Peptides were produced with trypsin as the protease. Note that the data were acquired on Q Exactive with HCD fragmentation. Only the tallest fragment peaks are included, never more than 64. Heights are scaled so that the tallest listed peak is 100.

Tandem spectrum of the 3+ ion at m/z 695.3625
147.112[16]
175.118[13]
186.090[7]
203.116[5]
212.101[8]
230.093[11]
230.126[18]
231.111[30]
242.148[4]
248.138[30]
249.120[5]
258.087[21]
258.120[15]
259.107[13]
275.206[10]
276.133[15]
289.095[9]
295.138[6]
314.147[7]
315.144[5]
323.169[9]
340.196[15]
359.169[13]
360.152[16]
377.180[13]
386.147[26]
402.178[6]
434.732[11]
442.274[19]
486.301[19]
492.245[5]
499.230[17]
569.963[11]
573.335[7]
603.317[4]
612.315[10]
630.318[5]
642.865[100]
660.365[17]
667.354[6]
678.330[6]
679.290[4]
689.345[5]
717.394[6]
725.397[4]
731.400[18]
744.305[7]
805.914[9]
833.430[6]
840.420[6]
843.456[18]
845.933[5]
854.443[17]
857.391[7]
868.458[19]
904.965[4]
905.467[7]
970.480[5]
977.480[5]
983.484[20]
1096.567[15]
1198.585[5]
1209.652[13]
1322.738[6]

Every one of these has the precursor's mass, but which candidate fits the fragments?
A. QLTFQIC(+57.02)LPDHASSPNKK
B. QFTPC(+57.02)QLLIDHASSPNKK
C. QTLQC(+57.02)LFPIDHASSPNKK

B, QFTPC(+57.02)QLLIDHASSPNKK. Count the b and y ions that match: 11 for A, 18 for B and 11 for C.

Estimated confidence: 0.90
Interpreted peaks: 147.112: y(1); 212.101: PN internal; 230.093: PC(+57.02)-CO internal; 231.111: FT-H2O internal; 242.148: QL internal; 248.138: a(2); 249.120: FT internal; 258.087: PC(+57.02) internal; 258.120: b(2)-H2O; 259.107: b(2)-NH3; 275.206: y(2); 276.133: b(2); 289.095: C(+57.02)Q internal; 340.196: PNK internal; 359.169: b(3)-H2O; 360.152: b(3)-NH3; 377.180: b(3); 386.147: PC(+57.02)Q internal; 402.178: C(+57.02)QL internal; 434.732: y(8)++; 486.301: y(4); 492.245: y(9)++; 499.230: PC(+57.02)QL internal; 569.963: y(15)+++; 573.335: y(5); 612.315: PC(+57.02)QLL internal; 660.365: y(6); 689.345: parent-H2O+++; 725.397: PC(+57.02)QLLI internal; 731.400: y(7); 744.305: b(6)-H2O; 805.914: y(14)++; 845.933: y(15)-NH3++; 854.443: y(15)++; 857.391: b(7)-H2O; 868.458: y(8); 904.965: y(16)++; 905.467: y(16)++ isotope; 970.480: b(8)-H2O; 983.484: y(9); 1096.567: y(10); 1198.585: b(10)-H2O; 1209.652: y(11); 1322.738: y(12)